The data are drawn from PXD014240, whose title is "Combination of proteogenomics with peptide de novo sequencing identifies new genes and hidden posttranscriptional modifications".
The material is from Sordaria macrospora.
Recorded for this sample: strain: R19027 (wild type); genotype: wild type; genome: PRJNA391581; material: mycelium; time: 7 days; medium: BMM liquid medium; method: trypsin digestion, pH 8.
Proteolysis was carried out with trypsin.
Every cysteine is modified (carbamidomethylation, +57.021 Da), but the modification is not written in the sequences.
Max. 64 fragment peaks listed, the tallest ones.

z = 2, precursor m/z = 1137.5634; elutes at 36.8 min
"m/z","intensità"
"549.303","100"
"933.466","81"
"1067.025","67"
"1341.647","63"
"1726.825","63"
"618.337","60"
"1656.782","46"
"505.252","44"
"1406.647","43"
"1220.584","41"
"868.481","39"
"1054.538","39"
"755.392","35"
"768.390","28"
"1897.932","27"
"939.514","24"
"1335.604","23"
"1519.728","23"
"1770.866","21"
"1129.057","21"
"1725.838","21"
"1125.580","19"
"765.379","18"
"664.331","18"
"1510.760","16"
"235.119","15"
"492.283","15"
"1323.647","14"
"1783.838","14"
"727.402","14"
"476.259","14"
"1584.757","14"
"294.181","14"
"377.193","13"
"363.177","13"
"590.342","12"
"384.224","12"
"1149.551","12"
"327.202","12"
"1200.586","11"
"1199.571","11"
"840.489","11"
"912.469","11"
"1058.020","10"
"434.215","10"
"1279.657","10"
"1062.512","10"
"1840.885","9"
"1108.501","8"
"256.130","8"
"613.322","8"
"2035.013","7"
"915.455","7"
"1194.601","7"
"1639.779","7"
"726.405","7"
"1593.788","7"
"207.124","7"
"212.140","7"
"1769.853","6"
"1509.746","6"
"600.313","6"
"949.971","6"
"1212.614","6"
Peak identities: y5 = 549.303; y9 = 933.466; b14 = 1341.647; b7 = 618.337; y16 = 1656.782; b6 = 505.252; y14 = 1406.647; y12 = 1220.584; b9 = 868.481; b11 = 1054.538; b8 = 755.392; y19 = 1897.932; b10 = 939.514; y13 = 1335.604; y15 = 1519.728; precursor-NH3²⁺ = 1129.057; b18 = 1725.838; b12 = 1125.580; y7 = 765.379; y6 = 664.331; int PH = 235.119; y4 = 492.283; b14-H2O = 1323.647; a8 = 727.402; int PHGAI = 476.259; y2 = 294.181; b4 = 377.193; int APHG = 363.177; a7 = 590.342; int GPTK = 384.224; y11 = 1149.551; int PTK = 327.202; a9 = 840.489; y21-NH3²⁺ = 1058.020; b5 = 434.215; y10 = 1062.512; int GPT = 256.130; int PHGAIH = 613.322; y20 = 2035.013; y9-H2O = 915.455; b13-H2O = 1194.601; y16-NH3 = 1639.779; int PH-CO = 207.124; a3 = 212.140; y17 = 1769.853; b16 = 1509.746; b13 = 1212.614
First choice: AAPHGAIHLADASEPATDGPTKF
Confidence: confident, 99%
Modified residues: none; Elemental formula: C100H152N28O33; Matched intensity: 77%; Backbone bonds with an ion: 17 of 22; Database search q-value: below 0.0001; Protein match: PH domain-containing protein (SMACR_00211, A0A8S9A1B3); Location: 152-174; Species: Sordaria macrospora; Measured neutral mass: 2273.112 Da; Stretches of unproven order: A1-P3, P15-A16, P20-T21, K22-F23